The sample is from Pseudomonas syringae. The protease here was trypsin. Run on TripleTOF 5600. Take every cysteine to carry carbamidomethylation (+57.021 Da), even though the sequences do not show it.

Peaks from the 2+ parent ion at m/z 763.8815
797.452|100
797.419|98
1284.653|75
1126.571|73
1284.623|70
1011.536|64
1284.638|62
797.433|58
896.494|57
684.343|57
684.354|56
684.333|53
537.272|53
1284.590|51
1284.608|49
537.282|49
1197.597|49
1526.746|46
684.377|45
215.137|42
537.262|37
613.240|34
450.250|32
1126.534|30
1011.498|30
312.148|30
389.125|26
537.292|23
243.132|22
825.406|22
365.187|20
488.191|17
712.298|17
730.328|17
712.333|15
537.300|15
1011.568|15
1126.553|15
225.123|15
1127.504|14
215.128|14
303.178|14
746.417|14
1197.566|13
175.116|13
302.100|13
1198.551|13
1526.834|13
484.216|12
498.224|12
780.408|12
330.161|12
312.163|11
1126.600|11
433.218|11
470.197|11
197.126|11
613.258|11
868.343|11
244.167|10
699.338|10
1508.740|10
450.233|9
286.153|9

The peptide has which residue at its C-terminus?
Arginine [R].

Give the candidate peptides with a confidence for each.
ELSADDVLFSFQR (confidence 0.99)

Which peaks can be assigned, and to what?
{"175.116": "y1", "215.137": "a2", "225.123": "b2-H2O", "243.132": "b2", "286.153": "y2-NH3", "302.100": "internal ADD", "303.178": "y2", "330.161": "b3", "433.218": "y3-NH3", "450.250": "y3", "498.224": "b5-H2O", "537.282": "y4", "613.240": "b6-H2O", "684.343": "y5", "730.328": "b7", "780.408": "y6-NH3", "797.433": "y6", "825.406": "b8-H2O", "896.494": "y7", "1011.536": "y8", "1126.553": "y9", "1197.597": "y10", "1284.623": "y11", "1526.746": "p"}